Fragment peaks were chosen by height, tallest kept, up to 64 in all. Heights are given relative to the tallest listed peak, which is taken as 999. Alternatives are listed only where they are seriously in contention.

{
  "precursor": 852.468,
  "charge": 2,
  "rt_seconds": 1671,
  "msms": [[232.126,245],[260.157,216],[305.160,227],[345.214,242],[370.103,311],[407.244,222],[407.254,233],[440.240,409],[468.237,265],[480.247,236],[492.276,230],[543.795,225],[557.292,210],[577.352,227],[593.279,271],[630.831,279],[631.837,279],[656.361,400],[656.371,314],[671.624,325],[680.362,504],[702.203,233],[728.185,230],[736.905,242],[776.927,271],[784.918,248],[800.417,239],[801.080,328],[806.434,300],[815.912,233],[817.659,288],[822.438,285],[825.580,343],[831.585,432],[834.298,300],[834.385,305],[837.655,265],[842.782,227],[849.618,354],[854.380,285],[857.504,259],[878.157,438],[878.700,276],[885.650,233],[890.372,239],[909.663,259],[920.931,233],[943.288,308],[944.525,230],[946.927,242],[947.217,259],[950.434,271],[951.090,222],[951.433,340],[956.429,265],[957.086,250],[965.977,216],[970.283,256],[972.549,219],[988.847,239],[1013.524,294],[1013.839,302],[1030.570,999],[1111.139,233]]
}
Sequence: TTALSTVSSGAQRVLVN (90%)
PTMs: none; Share of listed intensity explained: 19%; Protein's organism: Mus musculus; Precursor neutral mass: 1702.921 Da
Explained peaks:
| m/z | ion |
|---|---|
| 232.126 | y2 |
| 345.214 | y3 |
| 557.292 | b6-H2O |
| 630.831 | b13(2+) |
| 656.361 | b7-H2O |
| 680.362 | b14(2+) |
| 736.905 | b15(2+) |
| 1013.524 | y10-NH3 |
| 1030.570 | y10 |

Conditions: The biological material was derived from Mus musculus. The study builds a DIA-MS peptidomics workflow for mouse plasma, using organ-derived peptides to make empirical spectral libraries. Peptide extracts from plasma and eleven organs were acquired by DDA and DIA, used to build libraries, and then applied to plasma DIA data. Sample conditions: material: cerebellum; extract: endogenous peptide extract. The peptides were analyzed without enzymatic digestion. Mass spectrometer: timsTOF HT.